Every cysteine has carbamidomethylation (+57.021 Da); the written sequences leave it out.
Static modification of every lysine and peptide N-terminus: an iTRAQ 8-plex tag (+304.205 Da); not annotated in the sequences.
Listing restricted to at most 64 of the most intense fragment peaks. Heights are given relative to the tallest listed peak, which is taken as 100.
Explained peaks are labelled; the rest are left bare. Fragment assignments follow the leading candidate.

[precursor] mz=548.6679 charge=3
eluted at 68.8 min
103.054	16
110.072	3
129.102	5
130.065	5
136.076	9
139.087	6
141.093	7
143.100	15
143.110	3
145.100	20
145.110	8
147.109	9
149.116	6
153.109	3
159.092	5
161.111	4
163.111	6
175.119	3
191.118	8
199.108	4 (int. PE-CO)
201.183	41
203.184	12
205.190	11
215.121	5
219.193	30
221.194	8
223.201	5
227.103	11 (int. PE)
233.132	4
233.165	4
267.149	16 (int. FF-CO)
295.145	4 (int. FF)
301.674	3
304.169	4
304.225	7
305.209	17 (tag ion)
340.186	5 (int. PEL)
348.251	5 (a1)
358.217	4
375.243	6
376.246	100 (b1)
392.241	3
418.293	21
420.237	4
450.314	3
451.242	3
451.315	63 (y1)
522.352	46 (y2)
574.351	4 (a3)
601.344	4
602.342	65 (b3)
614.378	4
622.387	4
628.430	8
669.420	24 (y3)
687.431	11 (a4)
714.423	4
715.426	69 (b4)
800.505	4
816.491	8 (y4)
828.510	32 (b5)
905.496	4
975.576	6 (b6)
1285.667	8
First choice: APELLFFAK
Confidence: almost certain
Modified residues: only the fixed ones | Elemental formula: C66[13C]14H126N16[15N]2O18 | Precursor mass error: -5.4 ppm | Share of listed intensity explained: 58% | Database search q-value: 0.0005 | From protein: Albumin (ALB, P02768) | Taxon: Homo sapiens | Measured neutral mass: 1642.982 Da | Termini: one end was not made by the enzyme | Stretches of unproven order: P2-E3

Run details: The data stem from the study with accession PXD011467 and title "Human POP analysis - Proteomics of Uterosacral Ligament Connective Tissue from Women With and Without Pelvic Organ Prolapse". The origin of the sample is Homo sapiens. Digestion: trypsin. MS instrument: Q Exactive.